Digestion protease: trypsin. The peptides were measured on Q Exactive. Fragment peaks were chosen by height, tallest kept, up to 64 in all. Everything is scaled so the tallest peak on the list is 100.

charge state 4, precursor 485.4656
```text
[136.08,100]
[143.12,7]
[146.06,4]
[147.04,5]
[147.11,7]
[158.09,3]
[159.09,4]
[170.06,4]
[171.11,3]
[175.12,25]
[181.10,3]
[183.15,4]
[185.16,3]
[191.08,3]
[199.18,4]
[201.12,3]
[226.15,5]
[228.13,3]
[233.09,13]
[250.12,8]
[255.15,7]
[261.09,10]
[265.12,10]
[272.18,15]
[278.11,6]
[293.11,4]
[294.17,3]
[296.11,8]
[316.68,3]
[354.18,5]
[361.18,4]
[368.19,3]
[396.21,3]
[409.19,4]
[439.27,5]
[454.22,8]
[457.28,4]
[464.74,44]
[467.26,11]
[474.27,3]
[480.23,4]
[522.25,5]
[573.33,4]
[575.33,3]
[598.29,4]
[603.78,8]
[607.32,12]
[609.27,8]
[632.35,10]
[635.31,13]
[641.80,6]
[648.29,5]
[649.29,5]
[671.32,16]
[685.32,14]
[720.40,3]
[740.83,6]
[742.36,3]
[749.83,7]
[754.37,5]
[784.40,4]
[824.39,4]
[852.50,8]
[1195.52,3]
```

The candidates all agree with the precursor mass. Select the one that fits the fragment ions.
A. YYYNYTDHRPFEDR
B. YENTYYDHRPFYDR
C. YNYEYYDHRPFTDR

The answer is C. Matched b and y ions stand at 1 for A, 2 for B and 9 for C.

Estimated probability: 0.99
Assigned peaks:
136.08 immonium Y
464.74 y7++
175.12 y1
685.32 y10++
635.31 y5
265.12 internal YE-CO
261.09 b2-NH3
603.78 y9++
250.12 a2
749.83 y11++
278.11 b2
740.83 y11-H2O++
522.25 y8++
293.11 internal YE
409.19 internal DHR
158.09 y1-NH3
396.21 y6++
294.17 internal HR